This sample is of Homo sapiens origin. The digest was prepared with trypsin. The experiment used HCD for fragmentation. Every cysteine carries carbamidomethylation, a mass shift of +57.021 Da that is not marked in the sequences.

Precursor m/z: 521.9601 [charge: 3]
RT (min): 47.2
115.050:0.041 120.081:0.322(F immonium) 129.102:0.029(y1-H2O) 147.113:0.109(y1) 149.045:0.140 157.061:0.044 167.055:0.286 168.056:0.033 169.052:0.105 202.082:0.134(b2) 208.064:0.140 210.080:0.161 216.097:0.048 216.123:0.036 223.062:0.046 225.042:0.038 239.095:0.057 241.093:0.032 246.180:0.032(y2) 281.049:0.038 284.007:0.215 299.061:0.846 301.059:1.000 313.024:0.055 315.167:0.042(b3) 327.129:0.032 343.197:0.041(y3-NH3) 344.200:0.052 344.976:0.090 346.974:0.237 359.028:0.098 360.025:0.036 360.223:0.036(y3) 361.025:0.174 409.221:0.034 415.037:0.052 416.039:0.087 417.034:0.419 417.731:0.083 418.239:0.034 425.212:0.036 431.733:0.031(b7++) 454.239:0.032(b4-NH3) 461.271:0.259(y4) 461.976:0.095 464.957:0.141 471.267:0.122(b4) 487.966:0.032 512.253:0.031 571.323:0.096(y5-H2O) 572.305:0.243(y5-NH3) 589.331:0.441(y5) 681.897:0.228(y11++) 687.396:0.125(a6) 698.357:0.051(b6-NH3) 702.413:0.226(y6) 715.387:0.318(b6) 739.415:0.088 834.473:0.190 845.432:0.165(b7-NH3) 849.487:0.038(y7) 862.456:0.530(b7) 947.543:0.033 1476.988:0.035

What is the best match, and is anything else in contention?
- SNLRPFFIQTNVK, probability 0.99

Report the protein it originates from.
Uncharacterized protein C1orf141 (C1orf141, Q5JVX7), residues 96 to 108.

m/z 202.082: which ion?
Assignment for m/z 202.082: b2, i.e. the first 2 residues (SN), charge 1+.

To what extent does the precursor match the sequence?
Calculated m/z: 521.9596; error: +1.0 ppm.